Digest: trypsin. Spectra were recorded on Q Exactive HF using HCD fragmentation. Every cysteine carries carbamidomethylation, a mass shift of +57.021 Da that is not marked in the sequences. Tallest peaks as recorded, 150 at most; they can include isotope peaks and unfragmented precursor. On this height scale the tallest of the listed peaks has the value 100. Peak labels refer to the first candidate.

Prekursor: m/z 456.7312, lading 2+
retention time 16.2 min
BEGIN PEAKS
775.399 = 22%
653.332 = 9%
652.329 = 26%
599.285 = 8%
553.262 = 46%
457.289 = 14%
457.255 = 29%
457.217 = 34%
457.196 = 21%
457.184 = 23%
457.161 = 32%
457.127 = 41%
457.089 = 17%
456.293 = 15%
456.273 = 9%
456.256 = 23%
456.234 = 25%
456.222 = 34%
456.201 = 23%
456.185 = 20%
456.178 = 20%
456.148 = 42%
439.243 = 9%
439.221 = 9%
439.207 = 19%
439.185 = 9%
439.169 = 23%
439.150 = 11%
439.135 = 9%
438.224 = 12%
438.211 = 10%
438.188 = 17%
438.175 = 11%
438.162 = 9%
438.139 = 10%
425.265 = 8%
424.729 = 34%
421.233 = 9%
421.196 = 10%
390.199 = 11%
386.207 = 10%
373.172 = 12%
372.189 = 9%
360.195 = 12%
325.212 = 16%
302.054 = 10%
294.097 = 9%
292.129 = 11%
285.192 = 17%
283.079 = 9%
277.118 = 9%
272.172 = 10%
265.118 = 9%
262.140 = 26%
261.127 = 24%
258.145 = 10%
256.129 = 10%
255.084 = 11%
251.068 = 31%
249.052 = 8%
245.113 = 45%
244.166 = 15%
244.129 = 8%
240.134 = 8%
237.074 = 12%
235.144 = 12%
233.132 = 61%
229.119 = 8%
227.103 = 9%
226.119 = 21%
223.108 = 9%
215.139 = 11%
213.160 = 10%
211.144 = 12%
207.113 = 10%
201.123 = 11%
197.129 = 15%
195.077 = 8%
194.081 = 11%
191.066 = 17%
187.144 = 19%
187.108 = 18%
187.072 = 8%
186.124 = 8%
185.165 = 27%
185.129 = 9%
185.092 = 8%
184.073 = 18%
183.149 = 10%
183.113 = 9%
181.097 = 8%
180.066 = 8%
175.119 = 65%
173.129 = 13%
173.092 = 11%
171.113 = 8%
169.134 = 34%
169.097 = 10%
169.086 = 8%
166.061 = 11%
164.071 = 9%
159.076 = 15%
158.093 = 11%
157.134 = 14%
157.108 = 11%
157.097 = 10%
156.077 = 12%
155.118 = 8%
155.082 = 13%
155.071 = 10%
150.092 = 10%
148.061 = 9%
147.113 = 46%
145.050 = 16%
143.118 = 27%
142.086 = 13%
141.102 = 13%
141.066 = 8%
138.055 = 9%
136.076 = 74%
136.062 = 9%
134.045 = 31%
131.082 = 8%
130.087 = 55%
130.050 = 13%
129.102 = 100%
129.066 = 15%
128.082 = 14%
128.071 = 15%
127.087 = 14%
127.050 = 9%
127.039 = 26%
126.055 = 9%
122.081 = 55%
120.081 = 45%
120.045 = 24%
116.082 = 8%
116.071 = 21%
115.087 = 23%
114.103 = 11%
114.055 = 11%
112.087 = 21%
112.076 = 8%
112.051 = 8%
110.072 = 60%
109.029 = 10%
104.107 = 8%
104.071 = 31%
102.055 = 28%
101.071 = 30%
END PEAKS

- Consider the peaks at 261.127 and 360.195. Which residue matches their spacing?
  The spacing comes out at 99.068. That corresponds to valine (V), residue mass 99.068.

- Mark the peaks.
  - y1, 147.11
- y2, 262.14
- y3, 390.20
- y4, 553.26
- y5, 652.33
- b2, 261.13
- b3, 360.20
- y1-H2O, 129.10
- y1-NH3, 130.09
- y2-H2O, 244.13
- y2-NH3, 245.11
- y3-H2O, 372.19
- y3-NH3, 373.17
- b2-CH4SO, 197.13
- a2, 233.13
- prec-CH4SO++, 424.73
- imm(Q), 101.07
- imm(Y), 136.08
- y5 13C, 653.33

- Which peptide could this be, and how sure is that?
  M[+15.9949]LVYQDK - 0.98